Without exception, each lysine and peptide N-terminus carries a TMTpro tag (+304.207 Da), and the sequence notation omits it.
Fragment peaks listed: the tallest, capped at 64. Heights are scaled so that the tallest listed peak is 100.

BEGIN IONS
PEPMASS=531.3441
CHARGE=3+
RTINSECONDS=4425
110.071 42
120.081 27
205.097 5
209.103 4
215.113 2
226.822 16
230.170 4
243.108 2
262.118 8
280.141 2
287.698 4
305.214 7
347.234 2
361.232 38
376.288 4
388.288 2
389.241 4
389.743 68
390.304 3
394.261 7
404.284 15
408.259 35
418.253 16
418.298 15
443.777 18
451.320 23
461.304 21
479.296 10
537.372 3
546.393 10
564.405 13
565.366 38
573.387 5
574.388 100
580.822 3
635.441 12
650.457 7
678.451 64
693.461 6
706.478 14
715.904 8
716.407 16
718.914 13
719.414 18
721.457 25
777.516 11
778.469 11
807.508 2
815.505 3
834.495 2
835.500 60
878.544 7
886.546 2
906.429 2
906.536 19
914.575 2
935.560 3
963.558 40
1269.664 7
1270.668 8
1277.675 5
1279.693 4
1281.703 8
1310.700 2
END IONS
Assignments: y1+ at 451.320, y2+ at 564.405, y3+ at 635.441, y4+ at 706.478, y5+ at 777.516, y6+ at 914.575, b1+ at 418.298, b2+ at 565.366, b3+ at 678.451, b4+ at 815.505, b4++ at 408.259, b5+ at 886.546, b5++ at 443.777, b6++ at 479.296, y2-H2O+ at 546.393, a1+ at 390.304, a2+ at 537.372, a3+ at 650.457, int. HAA at 280.141, imm(H) at 110.071, imm(F) at 120.081, cleaved tag at 305.214
Best hit: LFLHAAALK
Confidence: 99%
Mods: only the fixed ones
Formula: C64[13C]14H128N14[15N]4O16
Monoisotopic mass: 1591.0107 Da
Mass error: -0.1 ppm
Explained intensity: 38%
Neutral mass: 1591.010 Da
Order taken from the database: none

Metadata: The proteins underwent trypsin digestion. Run on Orbitrap Fusion Lumos.